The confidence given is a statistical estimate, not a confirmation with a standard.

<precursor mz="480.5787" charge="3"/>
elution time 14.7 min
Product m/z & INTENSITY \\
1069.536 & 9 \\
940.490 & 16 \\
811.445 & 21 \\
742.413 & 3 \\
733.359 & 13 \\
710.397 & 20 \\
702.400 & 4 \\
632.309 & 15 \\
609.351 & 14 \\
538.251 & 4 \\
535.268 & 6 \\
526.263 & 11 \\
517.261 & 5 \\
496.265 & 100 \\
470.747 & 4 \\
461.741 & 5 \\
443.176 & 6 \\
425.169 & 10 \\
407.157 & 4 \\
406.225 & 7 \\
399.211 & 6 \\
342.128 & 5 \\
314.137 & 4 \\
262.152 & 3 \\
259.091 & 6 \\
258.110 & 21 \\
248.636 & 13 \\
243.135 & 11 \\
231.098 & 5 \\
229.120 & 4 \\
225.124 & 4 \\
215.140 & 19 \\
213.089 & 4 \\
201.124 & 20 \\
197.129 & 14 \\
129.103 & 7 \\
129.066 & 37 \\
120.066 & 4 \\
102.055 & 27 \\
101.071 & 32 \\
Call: GAEIEETTLPHSR - 0.99
Monoisotopic mass: 1438.7052 Da; Intensity explained: 80%; Protein: Glutamyl-tRNA(Gln) amidotransferase subunit A (gatA, A0A6N7ISB1); Measured neutral mass: 1438.714 Da; Residues the ladder does not order: G1-A2, S12-R13
Assignments:
  101.071 a(2)
  102.055 imm. E
  129.066 b(2)
  197.129 int TL-H2O
  213.089 int ET-H2O
  215.140 int TL
  225.124 int EI-H2O
  231.098 int ET
  243.135 int EI
  248.636 y(4)^2
  258.110 b(3)
  259.091 int EE
  262.152 y(2)
  399.211 y(3)
  406.225 y(7)^2
  461.741 y(8)-H2O^2
  470.747 y(8)^2
  496.265 y(4)
  526.263 y(9)-H2O^2
  535.268 y(9)^2
  609.351 y(5)
  710.397 y(6)
  811.445 y(7)
  940.490 y(8)
  1069.536 y(9)

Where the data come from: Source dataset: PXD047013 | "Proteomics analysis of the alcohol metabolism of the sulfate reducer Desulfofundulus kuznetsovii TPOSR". In terms of species, the sample is from Desulfofundulus sp. TPOSR. Digestion enzyme: trypsin. How were the spectra acquired? On Orbitrap Exploris 480, using HCD.